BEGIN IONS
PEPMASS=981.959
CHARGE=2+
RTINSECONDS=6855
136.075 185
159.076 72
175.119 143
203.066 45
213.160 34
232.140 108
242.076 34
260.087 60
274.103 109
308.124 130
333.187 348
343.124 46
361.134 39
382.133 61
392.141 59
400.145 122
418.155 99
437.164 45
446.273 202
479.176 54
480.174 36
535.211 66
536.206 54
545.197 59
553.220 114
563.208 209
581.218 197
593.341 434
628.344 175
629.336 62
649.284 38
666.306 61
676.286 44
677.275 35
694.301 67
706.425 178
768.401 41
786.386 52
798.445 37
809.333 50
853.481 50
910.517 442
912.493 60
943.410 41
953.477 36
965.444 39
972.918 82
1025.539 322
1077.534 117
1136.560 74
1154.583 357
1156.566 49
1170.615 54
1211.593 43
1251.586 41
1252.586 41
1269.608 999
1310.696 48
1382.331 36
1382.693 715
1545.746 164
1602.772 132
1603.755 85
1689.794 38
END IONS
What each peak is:
175.119 y1
232.140 y2
333.187 y3
446.273 y4
593.341 y5
706.425 y6
853.481 y7
910.517 y8
1025.539 y9
1154.583 y10
1269.608 y11
1382.693 y12
1545.746 y13
1602.772 y14
1689.794 y15
159.076 b2
274.103 b3
361.134 b4
418.155 b5
581.218 b6
694.301 b7
809.333 b8
1136.560 y10-H2O
1251.586 y11-H2O
1252.586 y11-NH3
343.124 b4-H2O
400.145 b5-H2O
563.208 b6-H2O
676.286 b7-H2O
553.220 a6
666.306 a7
203.066 int. DS
242.076 int. GDS-H2O
260.087 int. GDS
308.124 int. SGY
136.075 imm(Y)
Match: TGDSGYIDEDGFIFITGR [99%]
Modified residues: none
Theoretical neutral mass: 1961.9007 Da
Matched intensity: 80%
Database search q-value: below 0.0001
Protein: Acyl-CoA ligase (BATR1942_20805, A0ABM5M4F2)
Protein positions: 383-400
Neutral mass: 1961.903 Da
Stretches of unproven order: T1-G2

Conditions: The sample was prepared from Bacillus atrophaeus ATCC 9372. Recorded for this sample: strain: ATCC 9372; material: spores; extract: SDS-PAGE single band, trypsin digest. The proteins had been digested by trypsin. The experiment used Q Exactive HF as its mass spectrometer.